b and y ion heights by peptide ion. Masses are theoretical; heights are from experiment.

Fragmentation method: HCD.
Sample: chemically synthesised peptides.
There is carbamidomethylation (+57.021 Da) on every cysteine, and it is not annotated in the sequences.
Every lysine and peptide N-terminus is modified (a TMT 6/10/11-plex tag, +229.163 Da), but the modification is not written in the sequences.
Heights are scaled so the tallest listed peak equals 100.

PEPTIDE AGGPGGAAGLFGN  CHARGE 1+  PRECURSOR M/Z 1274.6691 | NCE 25
301.21 14 b1+
337.15 2 y3+
358.23 8 b2+
415.25 23 b3+
507.26 3 y5+
512.30 5 b4+
569.32 18 b5+
578.29 6 y6+
626.35 26 b6+
649.33 2 y7+
697.38 70 b7+
706.35 2 y8+
768.42 86 b8+
825.44 37 b9+
860.43 37 y10+
917.45 18 y11+
938.53 100 b10+
974.47 38 y12+
1085.59 80 b11+
1142.62 40 b12+

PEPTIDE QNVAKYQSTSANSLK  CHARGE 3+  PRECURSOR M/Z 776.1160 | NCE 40
358.23 27 b1+
376.28 100 y1+
472.27 33 b2+
489.36 13 y2+
500.32 20 b5++
571.34 24 b3+
576.39 17 y3+
581.85 14 b6++
642.38 20 b4+
645.88 18 b7++
689.40 11 b8++
690.43 17 y4+
739.92 5 b9++
761.47 15 y5+
783.44 9 b10++
818.96 5 b11++
842.99 5 y11++
848.50 13 y6+
875.98 12 b12++
878.50 4 y12++
919.49 9 b13++
949.55 11 y7+
985.06 8 y14++
999.64 5 b5+
1036.58 17 y8+
1162.70 5 b6+
1164.64 9 y9+
1327.71 11 y10+

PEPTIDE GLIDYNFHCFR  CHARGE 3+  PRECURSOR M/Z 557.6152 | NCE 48
175.12 30 y1+
287.19 49 b1+
310.14 7 y4++
322.19 13 y2+
400.28 77 b2+
482.22 39 y3+
513.36 21 b3+
619.28 20 y4+
628.39 100 b4+
766.35 7 y5+
791.45 6 b5+
880.39 4 y6+
905.49 4 b6+

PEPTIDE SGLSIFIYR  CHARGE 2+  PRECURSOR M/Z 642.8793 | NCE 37
175.12 73 y1+
317.20 12 b1+
338.18 11 y2+
374.22 9 b2+
451.27 6 y3+
487.31 17 b3+
574.34 55 b4+
598.33 10 y4+
687.42 92 b5+
711.42 6 y5+
798.45 13 y6+
834.49 100 b6+
911.53 5 y7+
947.58 34 b7+
968.56 19 y8+
1110.64 21 b8+

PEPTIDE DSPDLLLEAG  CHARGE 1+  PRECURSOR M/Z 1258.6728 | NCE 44
345.20 47 b1+
432.23 22 b2+
529.28 2 b3+
644.31 100 b4+
757.39 12 b5+
870.48 3 b6+